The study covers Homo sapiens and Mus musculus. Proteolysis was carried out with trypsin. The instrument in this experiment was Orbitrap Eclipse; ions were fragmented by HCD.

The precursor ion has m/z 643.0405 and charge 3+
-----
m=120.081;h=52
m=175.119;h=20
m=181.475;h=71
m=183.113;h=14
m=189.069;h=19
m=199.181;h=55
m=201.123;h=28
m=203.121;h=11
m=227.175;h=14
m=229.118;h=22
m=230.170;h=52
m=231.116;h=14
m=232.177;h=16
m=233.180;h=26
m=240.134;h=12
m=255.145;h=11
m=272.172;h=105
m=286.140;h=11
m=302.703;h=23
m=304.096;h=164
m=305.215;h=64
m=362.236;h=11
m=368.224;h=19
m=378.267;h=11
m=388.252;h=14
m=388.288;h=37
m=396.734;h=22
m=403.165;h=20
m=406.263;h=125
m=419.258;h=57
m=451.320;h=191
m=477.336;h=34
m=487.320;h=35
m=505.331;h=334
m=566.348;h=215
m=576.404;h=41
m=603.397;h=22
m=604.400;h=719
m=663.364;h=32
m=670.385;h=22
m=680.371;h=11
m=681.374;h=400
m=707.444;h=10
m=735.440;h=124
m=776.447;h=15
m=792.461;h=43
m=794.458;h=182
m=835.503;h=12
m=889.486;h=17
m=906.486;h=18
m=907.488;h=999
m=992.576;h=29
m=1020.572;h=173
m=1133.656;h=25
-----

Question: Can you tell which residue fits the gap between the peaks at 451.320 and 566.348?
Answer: The gap is 115.028, which matches aspartate (D), residue mass 115.027.

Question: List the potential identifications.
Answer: (tmtpro)-TVVMGDLLIDDK(tmtpro), 99%

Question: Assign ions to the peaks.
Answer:
- b6, 907.488
- b3, 604.400
- y3, 681.374
- b2, 505.331
- y2, 566.348
- y1, 451.320
- y4, 794.458
- b7, 1020.572
- int. MGD, 304.096
- b1, 406.263
- b4, 735.440
- whole tag, 305.215
- int. LL-CO, 199.181
- b5, 792.461
- a3, 576.404
- b2-H2O, 487.320
- a2, 477.336
- y3-H2O, 663.364
- a7, 992.576
- int. DL-CO, 201.123
- b8, 1133.656
- int. DL, 229.118
- int. VMGD, 403.165
- int. MG, 189.069
- b6-H2O, 889.486
- y4-H2O, 776.447
- int. VM, 231.116
- int. LL, 227.175
- int. GDL, 286.140
- int. VM-CO, 203.121
- a1, 378.267
- a4, 707.444